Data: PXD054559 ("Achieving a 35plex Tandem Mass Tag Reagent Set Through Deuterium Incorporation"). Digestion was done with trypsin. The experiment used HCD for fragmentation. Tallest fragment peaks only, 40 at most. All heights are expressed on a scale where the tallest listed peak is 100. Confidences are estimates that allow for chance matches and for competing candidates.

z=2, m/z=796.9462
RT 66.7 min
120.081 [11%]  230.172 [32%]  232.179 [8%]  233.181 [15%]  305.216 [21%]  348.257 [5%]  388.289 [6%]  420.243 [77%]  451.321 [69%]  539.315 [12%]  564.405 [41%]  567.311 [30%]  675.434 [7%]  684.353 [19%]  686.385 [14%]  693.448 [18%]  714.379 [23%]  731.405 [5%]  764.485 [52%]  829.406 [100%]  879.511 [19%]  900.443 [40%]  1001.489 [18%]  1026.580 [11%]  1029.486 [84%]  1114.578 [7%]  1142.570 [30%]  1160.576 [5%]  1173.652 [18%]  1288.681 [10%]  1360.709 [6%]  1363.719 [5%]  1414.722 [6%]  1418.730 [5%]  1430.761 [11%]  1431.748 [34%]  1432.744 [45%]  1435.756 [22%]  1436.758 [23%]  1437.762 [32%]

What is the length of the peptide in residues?
It has 8 residues.

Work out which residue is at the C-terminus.
Lysine, i.e. K.

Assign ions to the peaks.
451.321 y1
564.405 y2
693.448 y3
764.485 y4
879.511 y5
1026.580 y6
1173.652 y7
420.243 b1
567.311 b2
714.379 b3
829.406 b4
900.443 b5
1029.486 b6
1142.570 b7
675.434 y3-H2O
539.315 a2
686.385 a3
1001.489 a6
1114.578 a7
120.081 imm(F)
305.216 whole tag

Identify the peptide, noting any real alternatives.
[+304.2071]-DFFDAEIK[+304.2071] (0.99)

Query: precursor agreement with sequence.
m/z calculated: 796.9444. Resulting error: +2.2 ppm.